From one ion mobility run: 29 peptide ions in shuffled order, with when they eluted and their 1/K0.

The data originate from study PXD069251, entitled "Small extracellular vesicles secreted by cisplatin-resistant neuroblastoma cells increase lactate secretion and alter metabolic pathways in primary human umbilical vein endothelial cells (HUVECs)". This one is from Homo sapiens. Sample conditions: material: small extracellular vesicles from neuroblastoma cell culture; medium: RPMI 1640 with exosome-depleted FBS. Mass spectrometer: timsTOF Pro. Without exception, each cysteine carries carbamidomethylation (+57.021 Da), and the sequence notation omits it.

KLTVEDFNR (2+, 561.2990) RT 17.9 min; 1/K0 = 0.873
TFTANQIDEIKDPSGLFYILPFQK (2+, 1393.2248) RT 54.4 min; 1/K0 = 1.373
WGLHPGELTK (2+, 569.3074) RT 23.1 min; 1/K0 = 0.894
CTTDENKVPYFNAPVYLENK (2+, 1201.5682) RT 35.8 min; 1/K0 = 1.233
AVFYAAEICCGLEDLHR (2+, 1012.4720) RT 42.1 min; 1/K0 = 1.240
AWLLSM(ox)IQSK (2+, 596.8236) RT 36.8 min; 1/K0 = 0.938
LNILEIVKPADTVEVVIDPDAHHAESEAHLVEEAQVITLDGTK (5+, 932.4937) RT 52.4 min; 1/K0 = 1.120
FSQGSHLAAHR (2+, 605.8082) RT 7.8 min; 1/K0 = 0.930
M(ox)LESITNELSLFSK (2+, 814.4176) RT 46.9 min; 1/K0 = 1.069
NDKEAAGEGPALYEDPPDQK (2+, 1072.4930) RT 19.1 min; 1/K0 = 1.171
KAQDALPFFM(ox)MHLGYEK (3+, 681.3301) RT 39.3 min; 1/K0 = 0.952
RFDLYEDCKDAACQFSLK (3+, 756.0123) RT 32.8 min; 1/K0 = 0.931
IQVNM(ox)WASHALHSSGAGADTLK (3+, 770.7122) RT 27.2 min; 1/K0 = 0.961
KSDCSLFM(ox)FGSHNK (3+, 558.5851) RT 20.0 min; 1/K0 = 0.823
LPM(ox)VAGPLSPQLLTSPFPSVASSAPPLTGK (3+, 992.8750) RT 54.9 min; 1/K0 = 1.228
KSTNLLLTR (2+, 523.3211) RT 15.8 min; 1/K0 = 0.871
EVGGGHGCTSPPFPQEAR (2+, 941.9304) RT 17.9 min; 1/K0 = 1.097
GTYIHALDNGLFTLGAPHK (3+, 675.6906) RT 37.8 min; 1/K0 = 0.957
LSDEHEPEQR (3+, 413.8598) RT 7.8 min; 1/K0 = 0.721
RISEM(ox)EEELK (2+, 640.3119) RT 11.1 min; 1/K0 = 0.957
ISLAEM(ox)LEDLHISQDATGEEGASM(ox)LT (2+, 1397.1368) RT 47.9 min; 1/K0 = 1.339
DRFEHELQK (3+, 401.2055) RT 10.5 min; 1/K0 = 0.736
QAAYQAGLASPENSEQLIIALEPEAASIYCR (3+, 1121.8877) RT 54.5 min; 1/K0 = 1.276
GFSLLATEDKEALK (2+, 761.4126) RT 30.8 min; 1/K0 = 1.092
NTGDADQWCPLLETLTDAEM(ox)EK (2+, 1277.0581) RT 53.6 min; 1/K0 = 1.311
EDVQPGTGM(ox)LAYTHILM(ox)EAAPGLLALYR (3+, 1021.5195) RT 55.2 min; 1/K0 = 1.078
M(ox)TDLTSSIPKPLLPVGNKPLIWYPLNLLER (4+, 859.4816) RT 58.3 min; 1/K0 = 0.919
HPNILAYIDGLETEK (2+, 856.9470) RT 43.1 min; 1/K0 = 1.101
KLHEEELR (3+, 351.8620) RT 7.8 min; 1/K0 = 0.709